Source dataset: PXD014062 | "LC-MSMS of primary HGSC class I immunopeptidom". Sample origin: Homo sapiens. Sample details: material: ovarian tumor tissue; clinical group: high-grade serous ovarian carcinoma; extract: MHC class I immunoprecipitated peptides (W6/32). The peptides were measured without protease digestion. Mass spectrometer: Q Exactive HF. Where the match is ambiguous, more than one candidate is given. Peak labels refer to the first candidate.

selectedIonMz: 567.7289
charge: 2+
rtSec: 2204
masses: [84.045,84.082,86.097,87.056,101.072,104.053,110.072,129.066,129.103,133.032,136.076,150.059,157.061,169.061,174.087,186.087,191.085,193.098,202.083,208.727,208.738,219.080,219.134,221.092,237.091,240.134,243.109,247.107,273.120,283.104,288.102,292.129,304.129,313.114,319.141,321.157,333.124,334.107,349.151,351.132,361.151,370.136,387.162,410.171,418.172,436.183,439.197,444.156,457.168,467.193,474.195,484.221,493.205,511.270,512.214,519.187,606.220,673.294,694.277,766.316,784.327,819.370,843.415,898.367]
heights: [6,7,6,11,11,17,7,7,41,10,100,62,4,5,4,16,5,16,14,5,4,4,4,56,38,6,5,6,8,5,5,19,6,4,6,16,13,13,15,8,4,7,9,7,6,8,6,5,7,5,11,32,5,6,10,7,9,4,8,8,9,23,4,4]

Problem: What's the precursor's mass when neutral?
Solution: 1133.443 Da; that is (m/z − 1.00728) times 2.

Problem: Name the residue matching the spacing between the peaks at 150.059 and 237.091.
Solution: Gap: 87.032 | Match: serine (S) | Residue mass: 87.032

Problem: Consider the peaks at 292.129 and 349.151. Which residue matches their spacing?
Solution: The residue matching the gap of 57.022 is glycine (G), residue mass 57.021.

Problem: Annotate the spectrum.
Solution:
84.045: imm Q-NH3
87.056: imm N
101.072: imm Q
104.053: imm M
129.066: int GA
136.076: imm Y
150.059: y1
174.087: int NS-CO
186.087: int GQ
193.098: a2
202.083: int NS
219.080: y2-H2O
221.092: b2
237.091: y2
243.109: int QN
273.120: int SGQ
292.129: b3
321.157: a4
333.124: y3-H2O
334.107: y3-NH3
349.151: b4
351.132: y3
387.162: int SGQN
436.183: int YSGQ
484.221: a5
512.214: b5
519.187: y5-NH3
606.220: y6-NH3
766.316: b8-H2O
784.327: b8
898.367: b9

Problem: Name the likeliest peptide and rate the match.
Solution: YGAGYSGQNSM 99%

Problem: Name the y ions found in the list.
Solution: y1, y2 and y3.

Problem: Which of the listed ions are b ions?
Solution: b2, b3, b4, b5, b8 and b9.

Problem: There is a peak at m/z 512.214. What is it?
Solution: m/z: 512.214 | Ion: b5 | Description: the first 5 residues (YGAGY), charge 1+

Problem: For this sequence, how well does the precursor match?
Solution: Calculated m/z: 567.7297; error: -1.3 ppm.